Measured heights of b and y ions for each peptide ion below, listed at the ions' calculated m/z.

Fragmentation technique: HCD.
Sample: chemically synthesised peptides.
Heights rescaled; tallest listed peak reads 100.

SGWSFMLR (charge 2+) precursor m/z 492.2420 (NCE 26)
145.06 8 = b2, 175.12 5 = y1, 288.20 5 = y2, 331.14 20 = b3
418.17 5 = b4, 419.24 12 = y3, 420.22 19 = y6 2+, 565.24 1 = b5
566.31 31 = y4, 653.34 100 = y5, 839.42 14 = y6, 896.44 5 = y7

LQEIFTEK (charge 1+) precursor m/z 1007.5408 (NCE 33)
147.11 8 = y1, 242.15 48 = b2, 276.16 10 = y2, 371.19 100 = b3
377.20 37 = y3, 484.28 19 = b4, 524.27 56 = y4, 631.34 4 = b5
637.36 19 = y5, 732.39 3 = b6, 766.40 14 = y6, 861.44 2 = b7
894.46 3 = y7

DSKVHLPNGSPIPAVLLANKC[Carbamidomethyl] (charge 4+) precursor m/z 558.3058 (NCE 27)
179.05 19 = y1, 203.07 2 = b2, 303.16 9 = y5 2+, 307.14 12 = y2
359.70 15 = y6 2+, 378.20 2 = b11 3+, 421.19 22 = y3, 444.75 4 = y8 2+
448.24 15 = b13 3+, 471.92 13 = b14 3+, 474.75 2 = b9 2+, 492.22 79 = y4
504.94 10 = b15 3+, 518.26 14 = b10 2+, 566.79 15 = b11 2+, 567.29 10 = b5
605.31 70 = y5, 623.33 83 = b12 2+, 671.86 7 = b13 2+, 680.37 10 = b6
707.38 100 = b14 2+, 718.39 49 = y6, 756.91 78 = b15 2+, 777.43 3 = b7
813.45 21 = b16 2+, 817.46 9 = y7, 888.50 6 = y8, 985.55 4 = y9
1035.52 4 = b10, 1245.66 7 = b12

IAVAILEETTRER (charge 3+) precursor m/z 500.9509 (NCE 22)
175.12 2 = y1, 185.13 24 = b2, 284.20 7 = b3, 355.23 5 = b4
460.73 4 = y7 2+, 468.32 1 = b5, 517.27 16 = y8 2+, 573.81 22 = y9 2+
609.33 50 = y10 2+, 658.86 100 = y11 2+, 694.38 48 = y12 2+